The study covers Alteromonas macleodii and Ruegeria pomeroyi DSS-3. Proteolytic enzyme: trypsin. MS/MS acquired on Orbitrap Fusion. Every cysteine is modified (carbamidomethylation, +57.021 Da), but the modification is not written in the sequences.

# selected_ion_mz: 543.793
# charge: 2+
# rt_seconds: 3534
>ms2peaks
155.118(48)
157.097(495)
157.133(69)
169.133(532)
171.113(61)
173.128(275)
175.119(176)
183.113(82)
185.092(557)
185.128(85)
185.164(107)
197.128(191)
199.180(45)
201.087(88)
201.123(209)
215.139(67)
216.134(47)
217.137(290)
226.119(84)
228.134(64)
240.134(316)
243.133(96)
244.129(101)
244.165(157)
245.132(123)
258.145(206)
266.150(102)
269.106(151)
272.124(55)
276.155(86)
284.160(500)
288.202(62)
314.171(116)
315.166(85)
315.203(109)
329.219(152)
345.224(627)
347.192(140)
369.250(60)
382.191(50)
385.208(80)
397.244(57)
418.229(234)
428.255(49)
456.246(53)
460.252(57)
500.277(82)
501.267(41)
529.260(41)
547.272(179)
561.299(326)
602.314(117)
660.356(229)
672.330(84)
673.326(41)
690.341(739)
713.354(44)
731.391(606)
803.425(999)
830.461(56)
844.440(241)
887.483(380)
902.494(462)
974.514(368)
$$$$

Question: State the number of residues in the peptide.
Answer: Residue count: 10.

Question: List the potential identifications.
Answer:
1. SPVIETDGIR, 0.99

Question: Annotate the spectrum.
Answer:
157.097 → a2
169.133 → internal-PV-CO
171.113 → internal-GI
175.119 → y1
185.092 → b2
197.128 → internal-PV
215.139 → internal-IE-CO
243.133 → internal-IE
266.150 → b3-H2O
284.160 → b3
288.202 → y2
345.224 → y3
369.250 → a4
397.244 → b4
460.252 → y4
500.277 → y9^2+
561.299 → y5
672.330 → y6-H2O
690.341 → y6
803.425 → y7
902.494 → y8
Apparently also in the isolation window: LSGVALEAAEK (2+), giving b2 201.123, b3 258.145, y2 276.155, y3 347.192, y4 418.229, y5 547.272, y6 660.356, y7 731.391, y8 830.461, y9 887.483, y10 974.514